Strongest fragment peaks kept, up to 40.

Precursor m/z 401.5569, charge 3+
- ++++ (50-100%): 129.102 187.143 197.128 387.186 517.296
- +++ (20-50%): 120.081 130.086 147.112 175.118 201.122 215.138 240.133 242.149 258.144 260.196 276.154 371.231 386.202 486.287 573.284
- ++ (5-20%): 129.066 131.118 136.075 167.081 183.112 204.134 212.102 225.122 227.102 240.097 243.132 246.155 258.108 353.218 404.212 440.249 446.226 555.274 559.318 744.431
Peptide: KELDSLLQEK (0.99)
Modifications: none
Precursor mass error: -5.4 ppm
Bonds covered: 7 of 9
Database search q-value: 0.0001
Taxon: Mus musculus
Measured neutral mass: 1201.649 Da
Order taken from the database: K1-E2, D4-S5
Ions assigned:
ion	m/z
y1-18	129.10
y4	517.30
y3-17	387.19
b2	258.14
int(EL-28)	215.14
y1	147.11
b2-18	240.13
y1-17	130.09
y2	276.15
y3-18	386.20
b3	371.23
int(LQ)	242.15
int(SL)	201.12
b5	573.28
int(EL-18)	225.12
y3	404.21
b5-18	555.27
int(QE-18)	240.10
b3-18	353.22
int(EL)	243.13
int(SL-18)	183.11
int(QE)	258.11

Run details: Sample source (organism): Mus musculus. Sample conditions: material: male germ cells; fraction: fraction 1. Proteins were cut into peptides with trypsin. Instrument: Q Exactive HF; fragmentation: HCD.